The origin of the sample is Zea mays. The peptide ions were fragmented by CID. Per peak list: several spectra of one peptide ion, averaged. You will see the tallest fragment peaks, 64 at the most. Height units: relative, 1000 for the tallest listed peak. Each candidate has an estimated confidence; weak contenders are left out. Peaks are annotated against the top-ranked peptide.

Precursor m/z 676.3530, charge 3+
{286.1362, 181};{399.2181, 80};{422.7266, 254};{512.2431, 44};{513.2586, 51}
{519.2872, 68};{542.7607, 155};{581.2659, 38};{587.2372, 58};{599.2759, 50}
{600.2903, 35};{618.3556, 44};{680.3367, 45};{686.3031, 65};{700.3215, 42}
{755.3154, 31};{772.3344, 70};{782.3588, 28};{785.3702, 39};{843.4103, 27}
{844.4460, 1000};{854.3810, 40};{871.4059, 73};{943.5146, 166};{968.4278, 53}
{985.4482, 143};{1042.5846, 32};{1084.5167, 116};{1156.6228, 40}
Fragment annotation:
| m/z | ion |
|---|---|
| 286.1362 | b3 |
| 399.2181 | b4 |
| 422.7266 | y7++ |
| 512.2431 | PEVW internal |
| 513.2586 | b5 |
| 519.2872 | y4 |
| 599.2759 | PEVWS internal |
| 600.2903 | b6 |
| 618.3556 | y5 |
| 755.3154 | b8-NH3 |
| 772.3344 | b8 |
| 843.4103 | a9 |
| 844.4460 | y7 |
| 854.3810 | b9-NH3 |
| 871.4059 | b9 |
| 943.5146 | y8 |
| 968.4278 | b10-NH3 |
| 985.4482 | b10 |
| 1042.5846 | y9 |
| 1084.5167 | b11 |
| 1156.6228 | y10 |
What it could be:
1) DAVINSDGVNVVPEVWSVK (0.99)
Modified residues: none | Elemental formula: C90H143N23O30 | Calculated mass: 2026.0371 Da | Source protein: Glucose-6-phosphate isomerase, cytosolic (PHI1, P49105) | Protein positions: 105-123 | Protein's organism: Zea mays